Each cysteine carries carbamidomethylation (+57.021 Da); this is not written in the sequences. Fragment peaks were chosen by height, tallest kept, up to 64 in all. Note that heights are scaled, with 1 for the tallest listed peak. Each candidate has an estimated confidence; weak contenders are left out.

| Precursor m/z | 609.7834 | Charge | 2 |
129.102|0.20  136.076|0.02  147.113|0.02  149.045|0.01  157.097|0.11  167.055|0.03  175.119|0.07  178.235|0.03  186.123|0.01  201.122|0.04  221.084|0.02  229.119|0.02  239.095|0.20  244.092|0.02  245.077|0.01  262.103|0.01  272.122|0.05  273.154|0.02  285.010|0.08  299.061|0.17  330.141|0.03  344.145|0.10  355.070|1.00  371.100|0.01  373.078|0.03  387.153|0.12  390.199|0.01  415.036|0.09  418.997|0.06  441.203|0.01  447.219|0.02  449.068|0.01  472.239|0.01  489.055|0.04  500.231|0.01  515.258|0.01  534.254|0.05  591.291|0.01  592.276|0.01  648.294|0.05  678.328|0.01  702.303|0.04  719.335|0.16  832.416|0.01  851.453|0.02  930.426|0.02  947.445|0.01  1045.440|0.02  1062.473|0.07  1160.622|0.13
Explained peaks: 129.102 = a1; 157.097 = b1; 244.092 = y2-18; 245.077 = y2-17; 262.103 = y2; 272.122 = b2; 273.154 = internal SGK; 330.141 = internal ANSG; 344.145 = internal DDI; 387.153 = b3; 390.199 = y3; 447.219 = y4; 472.239 = a4; 500.231 = b4; 534.254 = y5; 648.294 = y6; 702.303 = y7-17; 719.335 = y7; 832.416 = y8; 930.426 = y9-17; 947.445 = y9; 1045.440 = y10-17; 1062.473 = y10
Matches:
1. [Carbamyl]-IDDIANSGKQD [85%]
2. other [15%]
PTMs: carbamylation on the N-terminus
Chemical formula: C48H79N15O22
Theoretical neutral mass: 1217.5524 Da
Bonds covered: 9 of 10
Protein match: Receptor expression-enhancing protein (LOC113496064, A0A7E5VRP5)
Residues: 156-166
Taxon: Trichoplusia ni
Precursor neutral mass: 1217.552 Da

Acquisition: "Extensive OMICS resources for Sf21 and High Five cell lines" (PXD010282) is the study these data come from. Organisms in this study: Spodoptera frugiperda and Trichoplusia ni. Experimental condition: strain: High Five; material: cells; extract: tryptic peptides, high pH reversed-phase prefractionated; method: MaxQuant Andromeda peak list, HCD FTMS. The digesting enzyme was trypsin. The software merged each recognised isotope cluster into one peak at charge 1.